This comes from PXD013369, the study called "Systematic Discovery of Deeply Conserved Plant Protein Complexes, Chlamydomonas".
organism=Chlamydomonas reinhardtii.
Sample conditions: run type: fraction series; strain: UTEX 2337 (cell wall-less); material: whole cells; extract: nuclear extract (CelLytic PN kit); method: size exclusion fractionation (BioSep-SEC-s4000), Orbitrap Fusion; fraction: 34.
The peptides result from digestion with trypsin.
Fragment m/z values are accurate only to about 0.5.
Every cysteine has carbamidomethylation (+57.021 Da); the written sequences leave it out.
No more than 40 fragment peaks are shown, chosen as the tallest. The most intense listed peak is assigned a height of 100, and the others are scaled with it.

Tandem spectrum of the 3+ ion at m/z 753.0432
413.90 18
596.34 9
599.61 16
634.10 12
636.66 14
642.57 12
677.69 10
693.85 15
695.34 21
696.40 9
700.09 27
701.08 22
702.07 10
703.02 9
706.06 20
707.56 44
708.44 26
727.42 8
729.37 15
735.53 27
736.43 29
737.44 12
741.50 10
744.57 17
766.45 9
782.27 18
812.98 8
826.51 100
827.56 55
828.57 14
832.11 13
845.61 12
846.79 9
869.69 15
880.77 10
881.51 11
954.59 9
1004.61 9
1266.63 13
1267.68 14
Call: AAPADAVVASCLASFPSPEGLAR
Assignment confidence: very likely
Not ruled out: n/a
Mass error: -5.8 ppm
Share of listed intensity explained: 46%
Taxon: Chlamydomonas reinhardtii
Peak identities:
mz,ion
642.57,y6
729.37,y7
826.51,y8
413.90,y8^2
782.27,y15^2
596.34,b7
695.34,b8
766.45,b9
599.61,b13^2
1266.63,b14-H2O
707.56,b15-H2O^2
696.40,b8 M+1
827.56,y8 M+1